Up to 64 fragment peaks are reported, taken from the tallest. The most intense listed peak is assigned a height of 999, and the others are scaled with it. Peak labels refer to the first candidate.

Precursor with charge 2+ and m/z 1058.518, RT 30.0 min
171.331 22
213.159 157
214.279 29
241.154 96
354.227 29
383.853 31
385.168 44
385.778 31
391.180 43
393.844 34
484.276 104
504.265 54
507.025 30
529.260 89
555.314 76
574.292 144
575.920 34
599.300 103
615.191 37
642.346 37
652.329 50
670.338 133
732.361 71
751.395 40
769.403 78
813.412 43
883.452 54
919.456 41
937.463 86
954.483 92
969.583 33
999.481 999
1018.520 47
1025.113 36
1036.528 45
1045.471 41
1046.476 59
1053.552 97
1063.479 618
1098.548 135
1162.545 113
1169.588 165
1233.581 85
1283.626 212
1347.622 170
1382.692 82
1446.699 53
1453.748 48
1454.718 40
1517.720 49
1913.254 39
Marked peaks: 574.292 -> y6; 732.361 -> y8 +GT; 1063.479 -> y11 +PSM[Oxidation]; 1162.545 -> y12 +V; 1233.581 -> y13 +A; 1347.622 -> y14 +N; 1446.699 -> y15 +V; 1517.720 -> y16 +A; 241.154 -> b2 +[Delta:H(2)C(2)]-IT; 484.276 -> b4 +KD; 599.300 -> b5 +D; 670.338 -> b6 +A; 769.403 -> b7 +V; 883.452 -> b8 +N; 954.483 -> b9 +A; 1053.552 -> b10 +V; 999.481 -> y11-CH4SO; 1045.471 -> y11-H2O; 1098.548 -> y12-CH4SO; 1169.588 -> y13-CH4SO; 1283.626 -> y14-CH4SO; 1382.692 -> y15-CH4SO; 652.329 -> b6-H2O; 751.395 -> b7-H2O; 937.463 -> b9-NH3; 1036.528 -> b10-NH3; 213.159 -> a2; 642.346 -> a6
Interpretation: [Delta:H(2)C(2)]-ITKDDAVNAVPSM[Oxidation]GTPTGGSR (confidence 0.80)
Measured neutral mass: 2115.021 Da

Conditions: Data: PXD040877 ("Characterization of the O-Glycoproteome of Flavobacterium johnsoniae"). The sample was sourced from Flavobacterium johnsoniae UW101. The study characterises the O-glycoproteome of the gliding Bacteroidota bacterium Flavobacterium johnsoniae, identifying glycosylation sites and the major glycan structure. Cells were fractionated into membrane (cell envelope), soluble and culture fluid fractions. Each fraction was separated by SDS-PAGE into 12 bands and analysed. Conditions of this sample: strain: UW101; extract: SDS-PAGE gel bands, trypsin digest. Peptides were produced with trypsin as the protease. The instrument in this experiment was Orbitrap Fusion Lumos.